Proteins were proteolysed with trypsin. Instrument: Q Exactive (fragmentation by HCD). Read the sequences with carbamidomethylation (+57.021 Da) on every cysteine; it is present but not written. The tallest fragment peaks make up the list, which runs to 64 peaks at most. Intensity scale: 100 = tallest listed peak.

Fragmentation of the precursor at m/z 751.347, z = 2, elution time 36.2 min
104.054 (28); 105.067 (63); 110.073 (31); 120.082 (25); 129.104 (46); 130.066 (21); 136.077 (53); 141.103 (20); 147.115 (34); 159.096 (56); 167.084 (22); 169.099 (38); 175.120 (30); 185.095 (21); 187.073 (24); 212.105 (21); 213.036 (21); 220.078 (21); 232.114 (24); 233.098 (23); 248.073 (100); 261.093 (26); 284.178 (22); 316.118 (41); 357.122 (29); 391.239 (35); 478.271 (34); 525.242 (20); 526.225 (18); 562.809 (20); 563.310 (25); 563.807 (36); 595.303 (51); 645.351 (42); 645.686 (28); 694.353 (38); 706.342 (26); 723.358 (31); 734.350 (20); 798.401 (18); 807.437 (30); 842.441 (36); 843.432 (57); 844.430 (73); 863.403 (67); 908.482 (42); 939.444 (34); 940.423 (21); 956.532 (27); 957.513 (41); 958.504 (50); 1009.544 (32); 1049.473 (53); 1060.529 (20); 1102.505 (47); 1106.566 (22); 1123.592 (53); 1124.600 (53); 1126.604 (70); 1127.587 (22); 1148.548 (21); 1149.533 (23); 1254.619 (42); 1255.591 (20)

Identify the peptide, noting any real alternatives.
SCMNTTLSESPFK
Confidence in the match: confident

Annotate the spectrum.
104.05 = immonium M, 120.08 = immonium F, 129.10 = y1-H2O, 147.12 = y1, 220.08 = a2, 248.07 = b2, 391.24 = y3, 478.27 = y4, 694.35 = y6, 807.44 = y7, 908.48 = y8, 1254.62 = y11

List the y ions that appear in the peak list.
y1, y3, y4, y6, y7, y8 and y11.